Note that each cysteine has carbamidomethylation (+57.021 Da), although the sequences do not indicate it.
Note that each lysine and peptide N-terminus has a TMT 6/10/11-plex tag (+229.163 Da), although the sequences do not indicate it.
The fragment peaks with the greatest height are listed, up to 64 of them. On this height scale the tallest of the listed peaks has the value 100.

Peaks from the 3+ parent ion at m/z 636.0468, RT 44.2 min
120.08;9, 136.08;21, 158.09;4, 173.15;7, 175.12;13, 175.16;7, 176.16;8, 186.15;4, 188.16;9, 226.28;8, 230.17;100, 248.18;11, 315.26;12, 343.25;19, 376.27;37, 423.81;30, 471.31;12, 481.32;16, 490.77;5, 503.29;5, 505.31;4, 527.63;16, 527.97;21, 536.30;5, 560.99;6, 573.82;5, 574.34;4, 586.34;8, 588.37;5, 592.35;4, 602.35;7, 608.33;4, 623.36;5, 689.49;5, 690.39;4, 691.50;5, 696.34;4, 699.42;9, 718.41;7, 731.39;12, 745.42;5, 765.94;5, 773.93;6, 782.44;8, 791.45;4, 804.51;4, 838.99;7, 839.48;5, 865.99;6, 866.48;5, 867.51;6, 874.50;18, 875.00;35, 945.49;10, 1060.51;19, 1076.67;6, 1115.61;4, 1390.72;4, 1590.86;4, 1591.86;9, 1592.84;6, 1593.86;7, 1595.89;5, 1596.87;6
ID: LQMEVN[Deamidated]DIKK
Assignment confidence: very high, 99%
Modified residues: deamidation on N6 | Precursor mass error: -1.5 ppm | Matched intensity: 46% | Bond coverage: 8 of 9 | Protein: SH3 domain-containing kinase-binding protein 1 (SH3KBP1, Q96B97) | Residues: 651-660 | Species: Homo sapiens
Annotation: y1 (376.27), y3 2+ (423.81), y4 2+ (481.32), y5 (1076.67), y6 2+ (588.37), y8 2+ (718.41), y9 2+ (782.44), b1 (343.25), b2 (471.31), b3 (602.35), b4 (731.39), b6 (945.49), b7 (1060.51), b9 2+ (765.94), y9-NH3 2+ (773.93), a1 (315.26), tag ion (230.17)

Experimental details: Organism: Homo sapiens. Experimental condition: strain: SaOS-2; material: osteosarcoma cells; tmt mix: MST4 overexpression and empty vector control, three replicates each. Peptides were produced with trypsin as the protease. Setup: Orbitrap Fusion, HCD.